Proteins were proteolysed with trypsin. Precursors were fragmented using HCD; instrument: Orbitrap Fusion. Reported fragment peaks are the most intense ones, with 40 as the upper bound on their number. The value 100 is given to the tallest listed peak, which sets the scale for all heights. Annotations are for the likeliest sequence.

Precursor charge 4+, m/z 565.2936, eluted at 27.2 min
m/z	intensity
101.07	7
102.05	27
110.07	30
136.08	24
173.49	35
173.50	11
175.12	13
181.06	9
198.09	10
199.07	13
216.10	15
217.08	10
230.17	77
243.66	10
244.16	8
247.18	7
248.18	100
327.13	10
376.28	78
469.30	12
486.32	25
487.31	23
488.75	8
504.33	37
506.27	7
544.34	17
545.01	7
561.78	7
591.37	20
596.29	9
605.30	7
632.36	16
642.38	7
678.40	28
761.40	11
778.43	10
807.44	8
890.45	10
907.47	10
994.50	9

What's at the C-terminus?
K (lysine).

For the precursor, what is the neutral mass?
The neutral mass is 2257.145 Da, from (m/z − 1.00728) × 4.

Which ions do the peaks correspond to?
376.28  y1
504.33  y2
591.37  y3
678.40  y4
807.44  y5
486.32  b2
243.66  b2^2
778.43  b4
907.47  b5
994.50  b6
561.78  b7^2
605.30  b8^2
487.31  y2-NH3
244.16  y2-NH3^2
469.30  b2-NH3
632.36  b3-NH3
761.40  b4-NH3
890.45  b5-NH3
488.75  b6-H2O^2
596.29  b8-H2O^2
101.07  a1
198.09  internal SQ-H2O
199.07  internal ES-H2O
216.10  internal SQ
217.08  internal ES
102.05  imm(E)
136.08  imm(Y)
230.17  cleaved tag

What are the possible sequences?
QK(tmt)YEESQSELESSQK(tmt)
Estimated probability: 0.99
Also possible: none

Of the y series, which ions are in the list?
y1, y2, y3, y4 and y5.

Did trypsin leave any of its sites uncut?
Missed after K2; count 1.

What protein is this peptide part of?
Myosin-7 (MYH7, P79293), residues 1458 to 1472 (other genes whose proteins hold it: 22).

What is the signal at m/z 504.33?
The annotation at m/z 504.33 is y2, which stands for the last 2 residues (QK), charge 1+.